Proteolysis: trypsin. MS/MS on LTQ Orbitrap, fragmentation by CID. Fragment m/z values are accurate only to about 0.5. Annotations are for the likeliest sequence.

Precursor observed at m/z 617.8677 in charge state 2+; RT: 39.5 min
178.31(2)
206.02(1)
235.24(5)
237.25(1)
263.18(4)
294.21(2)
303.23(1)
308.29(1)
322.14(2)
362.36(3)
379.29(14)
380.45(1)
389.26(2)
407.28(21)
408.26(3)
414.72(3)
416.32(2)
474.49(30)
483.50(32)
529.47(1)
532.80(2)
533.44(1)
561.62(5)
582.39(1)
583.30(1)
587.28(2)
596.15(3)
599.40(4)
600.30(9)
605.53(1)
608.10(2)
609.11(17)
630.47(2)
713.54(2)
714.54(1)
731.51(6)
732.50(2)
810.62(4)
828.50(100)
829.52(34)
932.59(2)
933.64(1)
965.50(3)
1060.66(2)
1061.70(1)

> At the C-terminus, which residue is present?
Arginine, written R.

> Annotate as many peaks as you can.
303.23 is y2 +QR, 416.32 is y3 +I, 731.51 is y6 +TTL, 828.50 is y7 +P, 414.72 is y7^2, 965.50 is y8 +H, 483.50 is y8^2, 561.62 is y10^2 +GV, 407.28 is b4, 932.59 is b9, 1060.66 is b10 +Q, 810.62 is y7-18, 474.49 is y8-18^2, 379.29 is a4, 609.11 is prec-18^2, 408.26 is b4 isotope, 732.50 is y6 isotope, 829.52 is y7 isotope, 933.64 is b9 isotope, 1061.70 is b10 isotope

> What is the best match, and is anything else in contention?
LGVHPTTLIQR
Confidence in the match: firm
Alternatives: none

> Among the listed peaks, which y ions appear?
y2, y3, y6, y7, y8 and y10.